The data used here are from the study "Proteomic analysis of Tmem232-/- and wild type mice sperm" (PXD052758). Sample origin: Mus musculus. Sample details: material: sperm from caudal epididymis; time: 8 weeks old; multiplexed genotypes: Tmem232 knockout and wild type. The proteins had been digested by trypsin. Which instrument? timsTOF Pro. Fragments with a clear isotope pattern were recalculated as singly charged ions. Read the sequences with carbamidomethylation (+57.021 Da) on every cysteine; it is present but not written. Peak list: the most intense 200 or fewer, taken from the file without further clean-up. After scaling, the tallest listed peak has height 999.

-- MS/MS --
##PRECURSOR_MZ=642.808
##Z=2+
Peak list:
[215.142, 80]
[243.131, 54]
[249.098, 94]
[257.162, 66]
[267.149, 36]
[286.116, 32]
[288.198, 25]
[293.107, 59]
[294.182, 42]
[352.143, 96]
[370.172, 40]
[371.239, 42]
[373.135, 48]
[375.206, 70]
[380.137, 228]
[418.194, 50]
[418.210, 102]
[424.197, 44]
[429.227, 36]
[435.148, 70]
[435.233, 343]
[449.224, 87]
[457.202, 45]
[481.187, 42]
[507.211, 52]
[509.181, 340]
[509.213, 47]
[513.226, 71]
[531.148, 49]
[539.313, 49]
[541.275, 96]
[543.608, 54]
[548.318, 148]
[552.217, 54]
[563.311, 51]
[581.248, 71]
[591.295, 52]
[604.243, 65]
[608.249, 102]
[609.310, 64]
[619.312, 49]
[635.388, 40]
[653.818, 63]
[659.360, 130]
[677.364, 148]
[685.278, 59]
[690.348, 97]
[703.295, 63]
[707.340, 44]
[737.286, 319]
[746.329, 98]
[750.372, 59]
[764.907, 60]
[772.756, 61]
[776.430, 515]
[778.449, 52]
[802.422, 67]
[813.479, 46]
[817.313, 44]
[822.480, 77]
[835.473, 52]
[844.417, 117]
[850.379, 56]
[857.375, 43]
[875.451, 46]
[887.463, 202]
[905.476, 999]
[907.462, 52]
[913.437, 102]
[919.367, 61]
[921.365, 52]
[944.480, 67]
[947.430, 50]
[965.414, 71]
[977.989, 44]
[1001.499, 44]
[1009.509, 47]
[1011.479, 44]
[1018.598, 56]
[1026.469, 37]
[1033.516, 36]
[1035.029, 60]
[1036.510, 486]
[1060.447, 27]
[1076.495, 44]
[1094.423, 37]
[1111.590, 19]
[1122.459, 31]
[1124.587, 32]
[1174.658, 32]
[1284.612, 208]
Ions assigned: b2 at 249.10 | a3 at 352.14 | b3 at 380.14 | y3-NH3 at 418.21 | y3 at 435.23 | a4 at 481.19 | b4 at 509.18 | y4 at 548.32 | b5 at 608.25 | y5-H2O at 659.36 | y5 at 677.36 | b6 at 737.29 | y6 at 776.43 | b7 at 850.38 | y7-H2O at 887.46 | y7 at 905.48 | b8 at 947.43 | y8 at 1036.51
Ranked matches:
1. [-17.0265]-QHMEVELPYR [high]
Modifications: cyclisation to pyroglutamate on the N-terminus
Elemental formula: C57H85N15O17S
Calculated mass: 1283.5969 Da
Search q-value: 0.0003
Protein's organism: Mus musculus
Observed mass: 1283.601 Da
Residues the ladder does not order: Q1-H2, Y9-R10